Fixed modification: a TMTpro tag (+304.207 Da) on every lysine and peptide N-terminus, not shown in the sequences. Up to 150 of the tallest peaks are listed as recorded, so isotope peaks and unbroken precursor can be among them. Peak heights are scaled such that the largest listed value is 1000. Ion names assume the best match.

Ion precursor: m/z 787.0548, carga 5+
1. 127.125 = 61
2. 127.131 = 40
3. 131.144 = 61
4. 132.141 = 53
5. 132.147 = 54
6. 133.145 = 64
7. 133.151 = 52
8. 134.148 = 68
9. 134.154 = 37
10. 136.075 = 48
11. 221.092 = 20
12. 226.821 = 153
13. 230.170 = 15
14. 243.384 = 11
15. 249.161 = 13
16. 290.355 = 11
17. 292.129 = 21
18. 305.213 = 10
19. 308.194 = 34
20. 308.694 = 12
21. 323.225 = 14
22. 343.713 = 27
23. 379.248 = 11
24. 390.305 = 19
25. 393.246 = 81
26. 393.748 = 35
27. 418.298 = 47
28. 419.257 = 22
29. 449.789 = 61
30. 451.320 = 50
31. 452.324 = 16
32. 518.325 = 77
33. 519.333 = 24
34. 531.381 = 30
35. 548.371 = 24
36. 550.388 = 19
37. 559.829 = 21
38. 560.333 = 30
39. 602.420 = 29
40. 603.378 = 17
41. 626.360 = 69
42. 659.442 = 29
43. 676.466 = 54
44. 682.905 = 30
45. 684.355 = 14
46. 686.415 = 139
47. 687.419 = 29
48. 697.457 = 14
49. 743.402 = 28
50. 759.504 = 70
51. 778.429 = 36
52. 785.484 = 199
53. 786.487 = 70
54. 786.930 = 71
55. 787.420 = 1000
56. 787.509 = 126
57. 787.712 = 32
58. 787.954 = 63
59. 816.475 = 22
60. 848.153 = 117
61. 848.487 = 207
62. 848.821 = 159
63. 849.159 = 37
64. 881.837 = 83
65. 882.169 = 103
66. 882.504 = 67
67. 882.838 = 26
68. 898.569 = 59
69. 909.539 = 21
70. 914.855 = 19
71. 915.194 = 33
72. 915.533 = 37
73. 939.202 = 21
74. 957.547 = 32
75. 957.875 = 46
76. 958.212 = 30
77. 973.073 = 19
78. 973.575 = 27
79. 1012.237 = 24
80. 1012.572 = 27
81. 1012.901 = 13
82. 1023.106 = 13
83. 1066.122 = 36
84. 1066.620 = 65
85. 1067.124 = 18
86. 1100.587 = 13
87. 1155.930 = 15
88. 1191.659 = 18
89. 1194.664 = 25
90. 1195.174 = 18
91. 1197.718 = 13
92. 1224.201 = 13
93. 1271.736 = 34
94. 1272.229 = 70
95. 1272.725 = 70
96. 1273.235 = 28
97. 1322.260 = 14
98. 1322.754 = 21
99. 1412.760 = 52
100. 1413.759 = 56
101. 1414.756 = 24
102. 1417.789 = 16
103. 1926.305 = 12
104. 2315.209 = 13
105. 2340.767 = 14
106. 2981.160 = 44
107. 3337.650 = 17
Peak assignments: 1197.718 y7+ | 973.073 y11++ | 1066.122 y13++ | 1271.736 y17++ | 848.153 y17+++ | 1322.260 y18++ | 881.837 y18+++ | 914.855 y19+++ | 957.547 y21+++ | 419.257 b1+ | 518.325 b2+ | 686.415 b4+ | 898.569 b6+ | 292.129 int YGA | 136.075 imm(Y) | 305.213 whole tag | 127.125 reporter ion | 127.131 reporter ion | 131.144 reporter ion | 132.141 reporter ion | 132.147 reporter ion | 133.145 reporter ion | 133.151 reporter ion | 134.148 reporter ion | 134.154 reporter ion | 519.333 b2+ 13C | 687.419 b4+ 13C | 848.487 y17+++ 13C | 848.821 y17+++ 13C2 | 849.159 y17+++ 13C3 | 882.169 y18+++ 13C | 882.504 y18+++ 13C2 | 882.838 y18+++ 13C3 | 915.194 y19+++ 13C | 915.533 y19+++ 13C2 | 957.875 y21+++ 13C | 958.212 y21+++ 13C2 | 973.575 y11++ 13C | 1066.620 y13++ 13C | 1067.124 y13++ 13C2 | 1272.229 y17++ 13C | 1272.725 y17++ 13C2 | 1273.235 y17++ 13C3 | 1322.754 y18++ 13C
First choice: NVPAVIYGAVTPTNVSVGEKEIVKYNTR (0.90)
Modifications: only the fixed ones | Chemical formula: C159[13C]21H295N39[15N]6O51 | Theoretical neutral mass: 3930.2400 Da | Precursor error: -0.6 ppm | Bonds covered: 11 of 27 | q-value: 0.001 | Residues the ladder does not order: P3-A4, V5-I6, G8-A9, P12-V15, S16-V17, G18-E21, I22-R28

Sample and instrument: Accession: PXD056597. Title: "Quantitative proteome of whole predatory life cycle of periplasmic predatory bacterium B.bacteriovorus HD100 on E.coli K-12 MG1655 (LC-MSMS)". The sample was taken from Bdellovibrio bacteriovorus HD100. Conditions of this sample: strain: HD100 and K-12 MG1655; material: cell pellet; genotype: wild type; medium: Ca/HEPES buffer. The protease used was trypsin. MS/MS acquired on Orbitrap Fusion Lumos.